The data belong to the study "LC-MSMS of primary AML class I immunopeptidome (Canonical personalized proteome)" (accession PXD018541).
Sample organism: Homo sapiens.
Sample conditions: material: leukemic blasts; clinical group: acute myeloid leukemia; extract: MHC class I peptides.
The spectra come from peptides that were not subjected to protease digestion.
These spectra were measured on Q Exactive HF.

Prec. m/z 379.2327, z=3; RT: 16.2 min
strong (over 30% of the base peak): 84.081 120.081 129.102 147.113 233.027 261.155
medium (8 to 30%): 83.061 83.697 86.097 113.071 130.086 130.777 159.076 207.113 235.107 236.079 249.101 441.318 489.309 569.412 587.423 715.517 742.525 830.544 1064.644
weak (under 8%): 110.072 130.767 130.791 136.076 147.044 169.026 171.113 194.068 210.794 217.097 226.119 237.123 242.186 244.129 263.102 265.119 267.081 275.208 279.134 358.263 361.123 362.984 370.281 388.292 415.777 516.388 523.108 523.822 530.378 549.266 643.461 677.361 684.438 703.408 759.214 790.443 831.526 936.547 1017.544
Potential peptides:
* ASFDKAKLKK (99%)
Formula: C52H90N14O14
Intensity explained: 55%
Cleavages seen: 9 of 9
Source protein: Thymosin beta-10 (TMSB10, P63313)
Neutral mass: 1134.676 Da
Stretches of unproven order: none
Peak identities: Imm-K-NH3 (84.081) | Imm-L/I (86.097) | Imm-F (120.081) | y1-H2O (129.102) | y1-NH3 (130.086) | y1 (147.113) | b2 (159.076) | y2 (275.208) | y6^2+ (358.263) | y3-H2O (370.281) | y3 (388.292) | y7^2+ (415.777) | internal KAKL (441.318) | y8^2+ (489.309) | y4 (516.388) | y9-H2O^2+ (523.822) | b5 (549.266) | y5 (587.423) | y6 (715.517) | y7 (830.544) | y9 (1064.644)